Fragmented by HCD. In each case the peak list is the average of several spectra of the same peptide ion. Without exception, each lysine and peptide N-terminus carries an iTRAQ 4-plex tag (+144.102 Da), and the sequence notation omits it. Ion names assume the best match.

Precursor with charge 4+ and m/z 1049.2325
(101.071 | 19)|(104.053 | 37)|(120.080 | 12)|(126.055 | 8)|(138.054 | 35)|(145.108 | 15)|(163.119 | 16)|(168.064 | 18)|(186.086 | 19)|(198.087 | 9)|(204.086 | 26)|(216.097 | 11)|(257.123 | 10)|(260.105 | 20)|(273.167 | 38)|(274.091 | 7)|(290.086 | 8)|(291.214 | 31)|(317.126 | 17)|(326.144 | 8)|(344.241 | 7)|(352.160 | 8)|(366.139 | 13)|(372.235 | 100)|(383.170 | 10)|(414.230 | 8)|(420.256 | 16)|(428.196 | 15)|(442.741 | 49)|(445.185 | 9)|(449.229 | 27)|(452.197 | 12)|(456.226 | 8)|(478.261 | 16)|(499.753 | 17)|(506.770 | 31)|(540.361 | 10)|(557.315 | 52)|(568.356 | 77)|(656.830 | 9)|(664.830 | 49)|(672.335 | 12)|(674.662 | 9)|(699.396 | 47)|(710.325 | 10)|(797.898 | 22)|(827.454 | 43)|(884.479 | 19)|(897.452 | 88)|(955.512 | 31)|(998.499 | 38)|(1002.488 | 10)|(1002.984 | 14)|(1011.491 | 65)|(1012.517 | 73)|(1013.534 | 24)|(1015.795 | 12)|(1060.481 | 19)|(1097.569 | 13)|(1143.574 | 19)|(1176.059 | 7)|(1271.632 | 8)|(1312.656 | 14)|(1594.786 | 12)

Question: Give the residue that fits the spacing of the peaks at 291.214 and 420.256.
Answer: Gap: 129.042 | Match: glutamate (E) | Residue mass: 129.043

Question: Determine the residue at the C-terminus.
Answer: K = lysine.

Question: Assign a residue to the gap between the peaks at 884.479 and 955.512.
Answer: The spacing of 71.033 matches alanine (A), whose residue mass is 71.037.

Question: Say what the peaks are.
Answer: 291.214 is y1 +K; 420.256 is y2 +E; 557.315 is y3 +H; 672.335 is y4 +D; 897.452 is y6 +PQ; 449.229 is y6(2+); 998.499 is y7 +T; 499.753 is y7(2+); 1097.569 is y8 +V; 1312.656 is y10 +SQ; 656.830 is y10(2+); 1594.786 is y13 +PGQ; 797.898 is y13(2+); 1060.481 is y18(2+); 273.167 is b1 +Q; 372.235 is b2 +V; 568.356 is b4 +PV; 699.396 is b5 +M; 827.454 is b6 +Q; 884.479 is b7 +G; 955.512 is b8 +A; 1143.574 is b10 +GM; 1271.632 is b11 +Q; 1011.491 is y18-H3PO4(2+); 1176.059 is y22-H3PO4(2+); 344.241 is a2; 540.361 is a4; 186.086 is int QG; 198.087 is int SQ-H2O; 216.097 is int SQ; 257.123 is int QGA; 260.105 is int MQ; 317.126 is int MQG; 456.226 is int PVMQ; 101.071 is immonium Q; 104.053 is immonium M; 120.080 is immonium F; 145.108 is intact tag

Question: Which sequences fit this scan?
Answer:
1. QVPVMQGAGMQGASMQGGSQPGGFS[Phospho]PGQSQVTPQDHEK 98%

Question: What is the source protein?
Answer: Cleavage stimulation factor subunit 2 (Cstf2, Q8BIQ5), residues 503 to 540.

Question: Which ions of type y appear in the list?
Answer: y1, y2, y3, y4, y6, y7, y8, y10, y13 and y18.

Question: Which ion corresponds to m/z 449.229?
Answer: Identity of m/z 449.229: y6(2+) - the last 6 residues (PQDHEK), charge 2+.

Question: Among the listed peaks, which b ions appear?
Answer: b1, b2, b4, b5, b6, b7, b8, b10 and b11.